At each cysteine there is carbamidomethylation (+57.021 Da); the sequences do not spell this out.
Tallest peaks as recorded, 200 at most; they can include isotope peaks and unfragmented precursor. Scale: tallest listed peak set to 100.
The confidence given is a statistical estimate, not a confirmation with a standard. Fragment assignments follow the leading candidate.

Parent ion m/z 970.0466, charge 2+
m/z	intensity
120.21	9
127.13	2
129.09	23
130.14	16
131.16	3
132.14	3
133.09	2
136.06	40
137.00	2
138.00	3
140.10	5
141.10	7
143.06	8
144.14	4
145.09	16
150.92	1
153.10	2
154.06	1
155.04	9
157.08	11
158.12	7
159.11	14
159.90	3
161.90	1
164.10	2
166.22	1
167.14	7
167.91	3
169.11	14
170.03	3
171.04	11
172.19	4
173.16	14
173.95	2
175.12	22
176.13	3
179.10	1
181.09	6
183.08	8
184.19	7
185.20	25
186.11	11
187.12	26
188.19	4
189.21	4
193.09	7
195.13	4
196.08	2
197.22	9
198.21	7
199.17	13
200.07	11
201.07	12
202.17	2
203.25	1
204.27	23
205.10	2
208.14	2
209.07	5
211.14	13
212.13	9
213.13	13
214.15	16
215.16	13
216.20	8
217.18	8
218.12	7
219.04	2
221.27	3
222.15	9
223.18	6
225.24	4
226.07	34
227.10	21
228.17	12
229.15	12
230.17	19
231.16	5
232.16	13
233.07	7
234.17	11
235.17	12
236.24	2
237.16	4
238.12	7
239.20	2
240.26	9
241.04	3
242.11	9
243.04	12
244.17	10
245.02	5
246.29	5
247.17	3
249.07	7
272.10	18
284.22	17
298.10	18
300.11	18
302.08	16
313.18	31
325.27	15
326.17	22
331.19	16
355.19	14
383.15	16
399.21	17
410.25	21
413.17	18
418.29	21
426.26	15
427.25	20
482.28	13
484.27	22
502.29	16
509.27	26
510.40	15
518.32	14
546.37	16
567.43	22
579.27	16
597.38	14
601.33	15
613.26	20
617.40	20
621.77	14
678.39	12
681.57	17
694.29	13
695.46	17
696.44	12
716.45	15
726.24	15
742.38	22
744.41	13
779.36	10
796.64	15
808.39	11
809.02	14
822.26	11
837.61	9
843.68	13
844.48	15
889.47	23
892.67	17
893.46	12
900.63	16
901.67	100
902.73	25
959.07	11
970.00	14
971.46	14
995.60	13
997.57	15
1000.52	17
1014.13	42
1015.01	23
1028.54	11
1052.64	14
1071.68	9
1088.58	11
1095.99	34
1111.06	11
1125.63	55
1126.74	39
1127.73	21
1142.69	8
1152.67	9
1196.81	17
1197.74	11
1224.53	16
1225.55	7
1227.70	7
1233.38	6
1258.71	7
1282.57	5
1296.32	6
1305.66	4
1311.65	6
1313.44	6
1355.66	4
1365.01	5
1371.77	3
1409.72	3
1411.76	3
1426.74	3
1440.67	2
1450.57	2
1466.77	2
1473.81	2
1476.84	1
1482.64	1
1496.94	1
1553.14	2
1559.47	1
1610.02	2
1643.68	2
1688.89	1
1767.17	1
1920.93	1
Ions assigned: y2 at 234.17; y5 at 518.32; y6 at 617.40; y7 at 716.45; y9 at 900.63; y11 at 1028.54; y12 at 1125.63; y13 at 1196.81; b2 at 230.17; b3 at 331.19; y1-H2O at 129.09; b2-NH3 at 213.13; b3-H2O at 313.18; b4-H2O at 426.26; b4-NH3 at 427.25; b5-NH3 at 484.27; b6-NH3 at 613.26; b7-NH3 at 726.24; b14-NH3 at 1305.66; y12+i at 1126.74; y13+i at 1197.74
Putative IDs:
* QTTLGELAPGAALVVNVASK - 0.98
PTMs: none; Calculated monoisotopic mass: 1938.0786 Da; Precursor mass error: +0.0 ppm; Intensity explained: 18%; Bond coverage: 10 of 19; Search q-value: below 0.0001; Protein: Glutathione peroxidase (MSMEI_5679, I7GFS6); Residues: 15-34; Taxon: Mycolicibacterium smegmatis; Residues the ladder does not order: Q1-T2, L4-L7, G10-A11, A12-L13, N16-A18, S19-K20

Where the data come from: The sample material stems from Mycolicibacterium smegmatis. Conditions of this sample: material: whole cells; medium: Middlebrook 7H9; time: mid-exponential phase (OD600 0.8); genotype: wild type. Digested with trypsin. Analysis was carried out on Orbitrap Fusion. Fragment m/z values are accurate only to about 0.5.